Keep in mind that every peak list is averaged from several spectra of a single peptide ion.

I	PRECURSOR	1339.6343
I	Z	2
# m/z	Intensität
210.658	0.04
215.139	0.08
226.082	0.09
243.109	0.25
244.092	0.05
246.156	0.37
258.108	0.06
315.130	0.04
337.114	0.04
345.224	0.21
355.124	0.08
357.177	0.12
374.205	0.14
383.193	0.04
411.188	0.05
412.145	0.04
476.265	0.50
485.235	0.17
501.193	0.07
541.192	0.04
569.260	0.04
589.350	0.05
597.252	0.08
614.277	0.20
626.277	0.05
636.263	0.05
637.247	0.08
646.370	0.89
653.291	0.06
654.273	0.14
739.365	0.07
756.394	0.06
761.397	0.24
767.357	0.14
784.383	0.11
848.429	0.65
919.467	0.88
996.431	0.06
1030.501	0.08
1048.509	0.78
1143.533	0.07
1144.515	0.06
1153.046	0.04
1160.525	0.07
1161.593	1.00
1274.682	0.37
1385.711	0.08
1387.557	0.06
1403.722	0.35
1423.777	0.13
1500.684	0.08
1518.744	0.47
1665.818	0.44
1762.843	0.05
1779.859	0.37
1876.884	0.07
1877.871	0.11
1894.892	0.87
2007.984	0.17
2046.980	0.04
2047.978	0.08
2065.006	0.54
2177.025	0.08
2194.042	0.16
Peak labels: 246.156 is y2 +AR, 345.224 is y3 +V, 476.265 is y4 +M, 589.350 is y5 +I, 646.370 is y6 +G, 761.397 is y7 +D, 848.429 is y8 +S, 919.467 is y9 +A, 1048.509 is y10 +E, 1161.593 is y11 +L, 1274.682 is y12 +I, 1403.722 is y13 +E, 1518.744 is y14 +D, 1665.818 is y15 +F, 1779.859 is y16 +N, 1894.892 is y17 +N(deam), 2007.984 is y18 +L, 2065.006 is y19 +G, 2194.042 is y20 +E, 357.177 is b3 +IEN, 485.235 is b4 +Q, 614.277 is b5 +E, 784.383 is b7 +GL, 1160.525 is b10 +N(deam)NF, 1030.501 is y10-18, 1385.711 is y13-18, 1762.843 is y16-17, 1876.884 is y17-18, 1877.871 is y17-17, 2046.980 is y19-18, 2047.978 is y19-17, 2177.025 is y20-17, 1153.046 is y21-17^2, 597.252 is b5-17, 653.291 is b6-18, 654.273 is b6-17, 767.357 is b7-17, 996.431 is b9-17, 1387.557 is b12-17, 215.139 is a2, 756.394 is a7, 226.082 is internal EN-18, 243.109 is internal NQ, 244.092 is internal EN, 258.108 is internal QE, 315.130 is internal QEG, 501.193 is internal ENQE
Candidates:
  IENQEGLN(deam)NFDEILEASDGIMVAR (highly likely)
  IENQEGLNN(deam)FDEILEASDGIMVAR (less likely)
Formula: C113H180N30O43S | Theoretical neutral mass: 2677.2541 Da | Backbone bonds with an ion: 20 of 23 | Order not fixed by the main ion series: I1-N3, A23-R24

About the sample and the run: The biological source of the sample is Escherichia coli. Method used for fragmentation: HCD.